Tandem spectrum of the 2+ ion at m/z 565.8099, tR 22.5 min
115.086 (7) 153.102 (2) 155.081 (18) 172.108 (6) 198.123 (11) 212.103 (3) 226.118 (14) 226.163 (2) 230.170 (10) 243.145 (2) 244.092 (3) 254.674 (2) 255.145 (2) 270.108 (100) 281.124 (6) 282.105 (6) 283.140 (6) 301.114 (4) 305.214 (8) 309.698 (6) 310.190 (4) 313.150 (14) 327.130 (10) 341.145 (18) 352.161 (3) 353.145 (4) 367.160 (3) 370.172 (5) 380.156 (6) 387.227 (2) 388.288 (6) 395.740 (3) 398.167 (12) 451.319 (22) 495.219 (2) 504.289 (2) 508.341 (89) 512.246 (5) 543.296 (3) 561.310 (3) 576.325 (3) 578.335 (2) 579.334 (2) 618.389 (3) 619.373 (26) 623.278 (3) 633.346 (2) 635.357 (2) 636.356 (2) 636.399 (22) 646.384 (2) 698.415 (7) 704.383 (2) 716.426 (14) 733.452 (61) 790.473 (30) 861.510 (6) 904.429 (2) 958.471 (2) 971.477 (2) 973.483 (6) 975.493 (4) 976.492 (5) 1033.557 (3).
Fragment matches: y1 = 451.319, y2 = 508.341, y3 = 636.399, y6 = 861.510, b3 = 270.108, b4 = 327.130, b6 = 495.219, b7 = 623.278, y3-H2O = 618.389, y3-NH3 = 619.373, PG internal = 155.081, GPA internal = 226.118, DPGP internal = 367.160, cleaved tag = 305.214
Possible sequences: {"GDPGPAQGK(tmtpro)": "60%", "GDPGAPGQK(tmtpro)": "10%"}
Precursor neutral mass: 1129.605 Da

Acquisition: Organism of origin: Mus musculus. Sample details: material: chondrocytes; extract: total protein (unenriched); fraction: 10. The sample was digested using trypsin. Instrument used: Orbitrap Fusion Lumos.